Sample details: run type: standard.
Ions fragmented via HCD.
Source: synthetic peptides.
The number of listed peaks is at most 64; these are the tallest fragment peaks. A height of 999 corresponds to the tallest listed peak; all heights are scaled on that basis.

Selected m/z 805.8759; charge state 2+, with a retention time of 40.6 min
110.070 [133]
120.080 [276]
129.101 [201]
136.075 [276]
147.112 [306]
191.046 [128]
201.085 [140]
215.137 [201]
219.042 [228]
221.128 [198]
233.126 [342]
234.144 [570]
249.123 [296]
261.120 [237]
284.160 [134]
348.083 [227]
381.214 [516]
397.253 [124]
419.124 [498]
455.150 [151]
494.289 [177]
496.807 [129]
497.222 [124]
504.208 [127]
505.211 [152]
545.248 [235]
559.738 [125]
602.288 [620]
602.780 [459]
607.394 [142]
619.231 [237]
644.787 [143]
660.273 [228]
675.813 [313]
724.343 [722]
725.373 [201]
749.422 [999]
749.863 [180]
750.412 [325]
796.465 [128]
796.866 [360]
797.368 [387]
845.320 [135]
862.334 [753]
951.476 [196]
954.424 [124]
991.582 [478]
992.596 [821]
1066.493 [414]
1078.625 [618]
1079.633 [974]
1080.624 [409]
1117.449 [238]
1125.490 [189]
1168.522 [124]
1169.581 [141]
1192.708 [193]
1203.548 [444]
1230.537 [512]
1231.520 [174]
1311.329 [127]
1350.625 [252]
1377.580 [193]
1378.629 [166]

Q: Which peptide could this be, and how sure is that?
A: YPFHDSDPSALFSK
How sure: 99%

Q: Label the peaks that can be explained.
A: 110.070: H immonium; 120.080: F immonium; 129.101: y1-H2O; 136.075: Y immonium; 147.112: y1; 233.126: a2; 234.144: y2; 261.120: b2; 381.214: y3; 455.150: int(HDSD); 494.289: y4; 545.248: b4; 602.288: y11++; 660.273: b5; 675.813: y12++; 724.343: y13++; 749.422: y7; 796.866: p-H2O++; 797.368: p-NH3++; 862.334: b7; 951.476: y9; 1066.493: y10; 1117.449: b10; 1203.548: y11; 1230.537: b11; 1350.625: y12; 1377.580: b12

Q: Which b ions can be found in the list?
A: b2, b4, b5, b7, b10, b11 and b12.

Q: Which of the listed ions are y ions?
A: y1, y2, y3, y4, y7, y9, y10, y11, y12 and y13.

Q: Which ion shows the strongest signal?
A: The ion observed at m/z 749.422 is y7. It represents the last 7 residues (PSALFSK), charge 1+.